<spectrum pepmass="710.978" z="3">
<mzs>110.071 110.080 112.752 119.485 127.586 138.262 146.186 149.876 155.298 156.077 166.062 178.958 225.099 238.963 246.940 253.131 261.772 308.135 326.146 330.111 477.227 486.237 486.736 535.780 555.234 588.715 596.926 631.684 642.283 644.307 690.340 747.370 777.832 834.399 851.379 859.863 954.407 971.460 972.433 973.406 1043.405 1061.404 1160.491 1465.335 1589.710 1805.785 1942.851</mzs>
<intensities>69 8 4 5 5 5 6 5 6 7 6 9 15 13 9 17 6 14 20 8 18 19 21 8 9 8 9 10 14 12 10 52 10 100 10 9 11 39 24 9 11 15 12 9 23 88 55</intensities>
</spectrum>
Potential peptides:
1) TSHSESTDSEVHSGGSHRPH [99%]
Mods: none | Formula: C84H127N31O35 | Bonds covered: 10 of 19 | Taxon: Homo sapiens | Cleavage: one end was not made by the enzyme | Order not fixed by the main ion series: T1-S2, S4-E5, S6-E10, G15-R18
Fragment ions:
834.399: y8
1805.785: y17
110.071: H immonium
1942.851: y18
747.370: y7
971.460: y9
1589.710: y15
486.736: y9++ 13C
326.146: b3
486.237: y9++
477.227: y9-H2O++
253.131: y2
1061.404: b10
225.099: int(SH)
308.135: b3-H2O
1043.405: b10-H2O
690.340: y6
851.379: y16-NH3++
156.077: y1

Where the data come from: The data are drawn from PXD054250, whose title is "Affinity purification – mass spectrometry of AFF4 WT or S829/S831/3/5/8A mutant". The sample originates from Homo sapiens. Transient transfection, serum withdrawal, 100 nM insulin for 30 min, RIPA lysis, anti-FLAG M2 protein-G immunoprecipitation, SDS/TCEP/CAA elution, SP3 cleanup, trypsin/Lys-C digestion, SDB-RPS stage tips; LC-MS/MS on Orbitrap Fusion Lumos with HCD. Experimental condition: strain: HEK293T; material: cells; treatment: insulin; dose: 100 nM; time: 30 min; extract: anti-FLAG immunoprecipitation. The peptides come from proteins digested with trypsin. Instrument used: Orbitrap Fusion Lumos. The peak lists were processed by MaxQuant, which moves fragments of known charge to their 1+ m/z.